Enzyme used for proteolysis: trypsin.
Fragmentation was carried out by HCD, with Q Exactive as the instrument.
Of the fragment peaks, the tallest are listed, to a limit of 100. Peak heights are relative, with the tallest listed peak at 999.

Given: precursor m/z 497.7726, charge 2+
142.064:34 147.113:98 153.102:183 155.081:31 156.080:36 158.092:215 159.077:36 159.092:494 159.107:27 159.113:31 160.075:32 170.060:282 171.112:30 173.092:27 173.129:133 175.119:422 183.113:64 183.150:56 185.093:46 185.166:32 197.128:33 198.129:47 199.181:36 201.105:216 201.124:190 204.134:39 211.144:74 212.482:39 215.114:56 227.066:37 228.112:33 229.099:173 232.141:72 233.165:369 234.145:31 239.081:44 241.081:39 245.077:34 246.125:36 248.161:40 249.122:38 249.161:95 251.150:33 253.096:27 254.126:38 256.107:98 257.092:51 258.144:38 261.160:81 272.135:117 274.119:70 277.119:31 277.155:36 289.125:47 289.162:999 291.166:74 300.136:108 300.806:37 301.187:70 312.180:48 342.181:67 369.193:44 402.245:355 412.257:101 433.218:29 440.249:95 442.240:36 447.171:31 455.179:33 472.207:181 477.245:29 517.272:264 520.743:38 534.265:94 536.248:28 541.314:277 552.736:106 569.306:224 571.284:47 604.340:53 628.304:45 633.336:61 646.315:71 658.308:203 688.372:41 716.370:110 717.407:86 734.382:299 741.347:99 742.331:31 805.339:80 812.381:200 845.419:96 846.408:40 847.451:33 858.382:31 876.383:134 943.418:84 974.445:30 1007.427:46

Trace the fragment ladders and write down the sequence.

A precursor at m/z 497.7726 with charge 2+ means a neutral mass of 993.531 Da.

With water plus a proton (19.018) as the starting point, the y ladder from the C-terminus reads:
y1 147.113: +128.095 = K
y2 234.145: +87.032 = S
y3 291.166: +57.021 = G
y4 477.245: +186.079 = W
y5 534.265: +57.020 = G
y6 633.336: +99.071 = V
y7 734.382: +101.046 = T
What is left from the last y ion to MH+: 260.16 = a mass that would fit F + L/I

Result: [260.16]TVGWGSK, incomplete where a mass is shown.

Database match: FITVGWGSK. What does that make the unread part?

260.16 = FI (calculated 260.152)
The whole peptide comes to 993.528 Da, against 993.531 measured.

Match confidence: almost certain, 99%
Ion assignments:
- 159.092: immonium W
- 233.165: a2+
- 734.382: y7+
- 716.370: y7-H2O+
- 147.113: y1+
- 534.265: y5+
- 261.160: b2+
- 291.166: y3+
- 633.336: y6+
- 234.145: y2+
- 477.245: y4+
Apparently also in the isolation window: WSLPMAM[Oxidation]SVC[Carbamidomethyl]HR (3+, m/z 497.56): y1+ 175.119, b2+ 274.119, y2+ 312.180, y3+ 472.207, y5+ 658.308, y6+ 805.339, y7+ 876.383, y8+ 1007.427